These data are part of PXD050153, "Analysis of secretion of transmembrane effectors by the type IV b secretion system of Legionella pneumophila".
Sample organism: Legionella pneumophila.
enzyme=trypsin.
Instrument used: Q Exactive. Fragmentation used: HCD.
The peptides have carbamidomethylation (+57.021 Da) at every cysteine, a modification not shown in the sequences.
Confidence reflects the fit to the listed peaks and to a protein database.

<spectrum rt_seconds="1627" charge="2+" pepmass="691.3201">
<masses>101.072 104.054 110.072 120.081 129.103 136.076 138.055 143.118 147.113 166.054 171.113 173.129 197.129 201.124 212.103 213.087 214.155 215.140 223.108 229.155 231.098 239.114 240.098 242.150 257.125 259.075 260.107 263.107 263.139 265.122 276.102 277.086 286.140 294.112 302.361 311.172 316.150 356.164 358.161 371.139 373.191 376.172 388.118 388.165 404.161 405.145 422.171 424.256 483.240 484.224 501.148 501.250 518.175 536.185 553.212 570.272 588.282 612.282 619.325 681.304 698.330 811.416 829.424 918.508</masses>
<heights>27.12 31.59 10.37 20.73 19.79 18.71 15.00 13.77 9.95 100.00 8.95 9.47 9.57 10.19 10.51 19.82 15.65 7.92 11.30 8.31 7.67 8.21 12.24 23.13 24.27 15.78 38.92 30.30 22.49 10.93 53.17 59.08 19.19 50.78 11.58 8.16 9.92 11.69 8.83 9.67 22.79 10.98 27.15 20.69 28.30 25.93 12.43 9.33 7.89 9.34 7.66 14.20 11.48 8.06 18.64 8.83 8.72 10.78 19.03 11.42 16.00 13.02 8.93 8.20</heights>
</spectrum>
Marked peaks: 166.054 -> y_1 +M(+15.99), 294.112 -> y_2 +Q, 422.171 -> y_3 +Q, 553.212 -> y_4 +M, 242.150 -> b_2 +QL, 373.191 -> b_3 +M, 501.250 -> b_4 +Q, 829.424 -> b_7 +QSI, 276.102 -> y_2-18, 277.086 -> y_2-17, 404.161 -> y_3-18, 405.145 -> y_3-17, 536.185 -> y_4-17, 356.164 -> b_3-17, 483.240 -> b_4-18, 484.224 -> b_4-17, 612.282 -> b_5-17, 698.330 -> b_6-18, 811.416 -> b_7-18, 101.072 -> a_1, 214.155 -> a_2, 173.129 -> internal SI-28, 201.124 -> internal SI, 257.125 -> internal QQ, 260.107 -> internal MQ, 388.165 -> internal MQQ, 104.054 -> immonium M
Suggested sequence: QLMQQSIMQQM(+15.99)
Confidence: confident, 99%
Other candidates: none close
Mods: oxidation on M11 | Elemental formula: C55H96N16O19S3 | Theoretical neutral mass: 1380.6200 Da | Matched intensity: 58% | Cleavages seen: 7 of 10 | Peptide ends: one end was not made by the enzyme